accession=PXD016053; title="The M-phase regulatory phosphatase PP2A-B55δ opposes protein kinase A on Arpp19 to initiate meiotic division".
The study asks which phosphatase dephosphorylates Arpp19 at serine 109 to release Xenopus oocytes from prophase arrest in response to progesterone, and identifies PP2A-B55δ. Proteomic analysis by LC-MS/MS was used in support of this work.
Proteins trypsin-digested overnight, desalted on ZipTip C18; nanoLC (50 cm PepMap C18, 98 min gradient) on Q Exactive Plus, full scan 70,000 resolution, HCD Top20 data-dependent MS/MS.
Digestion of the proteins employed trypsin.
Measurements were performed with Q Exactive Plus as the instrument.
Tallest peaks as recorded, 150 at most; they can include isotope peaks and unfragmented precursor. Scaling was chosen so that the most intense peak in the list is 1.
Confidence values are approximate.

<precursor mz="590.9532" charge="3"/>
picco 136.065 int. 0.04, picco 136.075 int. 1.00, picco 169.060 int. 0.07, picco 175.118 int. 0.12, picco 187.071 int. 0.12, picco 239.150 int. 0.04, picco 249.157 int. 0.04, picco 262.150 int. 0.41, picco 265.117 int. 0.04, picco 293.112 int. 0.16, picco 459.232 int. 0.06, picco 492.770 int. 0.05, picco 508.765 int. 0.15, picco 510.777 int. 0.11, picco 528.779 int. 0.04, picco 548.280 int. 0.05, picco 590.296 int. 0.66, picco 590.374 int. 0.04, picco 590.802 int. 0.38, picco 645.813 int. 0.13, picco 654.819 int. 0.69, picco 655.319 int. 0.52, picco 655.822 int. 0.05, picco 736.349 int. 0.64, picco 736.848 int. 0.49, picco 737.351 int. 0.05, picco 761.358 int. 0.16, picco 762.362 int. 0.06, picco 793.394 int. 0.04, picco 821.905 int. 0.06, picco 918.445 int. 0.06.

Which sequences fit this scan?
EGLYEYVRPSWESR, 99%

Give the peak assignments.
[(136.075, "immonium Y"), (169.060, "b2-H2O"), (175.118, "y1"), (187.071, "b2"), (262.150, "y2"), (265.117, "YE-CO internal"), (293.112, "YE internal"), (459.232, "y7++"), (508.765, "y8++"), (548.280, "EYVR internal"), (645.813, "y10-H2O++"), (654.819, "y10++"), (655.319, "y10++ M+1"), (655.822, "y10++ M+2"), (736.349, "y11++"), (736.848, "y11++ M+1"), (737.351, "y11++ M+2"), (761.358, "y6"), (762.362, "y6 M+1")]

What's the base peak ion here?
Peak m/z 136.075 -> immonium Y: the immonium ion of tyrosine.